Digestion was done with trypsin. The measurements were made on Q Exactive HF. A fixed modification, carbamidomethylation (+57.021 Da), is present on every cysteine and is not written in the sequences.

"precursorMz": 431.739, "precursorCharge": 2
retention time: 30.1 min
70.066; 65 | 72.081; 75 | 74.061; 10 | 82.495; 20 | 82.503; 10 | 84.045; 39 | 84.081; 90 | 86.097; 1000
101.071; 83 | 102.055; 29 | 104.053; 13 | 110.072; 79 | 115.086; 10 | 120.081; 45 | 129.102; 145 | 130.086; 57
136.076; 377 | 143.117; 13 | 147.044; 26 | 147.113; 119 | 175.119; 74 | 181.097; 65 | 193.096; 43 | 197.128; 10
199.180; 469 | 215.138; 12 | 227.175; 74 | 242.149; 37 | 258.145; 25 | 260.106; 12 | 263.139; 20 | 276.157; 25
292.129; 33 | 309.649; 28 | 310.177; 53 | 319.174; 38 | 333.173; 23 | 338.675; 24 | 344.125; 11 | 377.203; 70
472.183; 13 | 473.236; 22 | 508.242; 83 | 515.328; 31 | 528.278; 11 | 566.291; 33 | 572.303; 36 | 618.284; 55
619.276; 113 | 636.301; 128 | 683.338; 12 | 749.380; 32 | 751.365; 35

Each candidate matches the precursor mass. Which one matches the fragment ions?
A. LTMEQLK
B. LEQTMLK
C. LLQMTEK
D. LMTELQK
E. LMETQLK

LLQMTEK, labeled C. b and y ions matched to peaks: 3 for A, 2 for B, 7 for C, 2 for D and 2 for E.

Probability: 0.99
Identified fragments:
| m/z | ion |
|---|---|
| 86.097 | immonium L/I |
| 199.180 | a2 |
| 129.102 | y1-H2O |
| 636.301 | y5 |
| 147.113 | y1 |
| 619.276 | y5-NH3 |
| 84.081 | immonium K-NH3 |
| 101.071 | immonium Q |
| 508.242 | y4 |
| 227.175 | b2 |
| 377.203 | y3 |
| 130.086 | y1-NH3 |
| 618.284 | y5-H2O |
| 84.045 | immonium E-H2O |
| 242.149 | internal LQ |
| 749.380 | y6 |
| 102.055 | immonium E |
| 309.649 | y5-H2O²⁺ |
| 258.145 | y2-H2O |
| 276.157 | y2 |
| 104.053 | immonium M |
| 260.106 | internal QM |
| 74.061 | immonium T |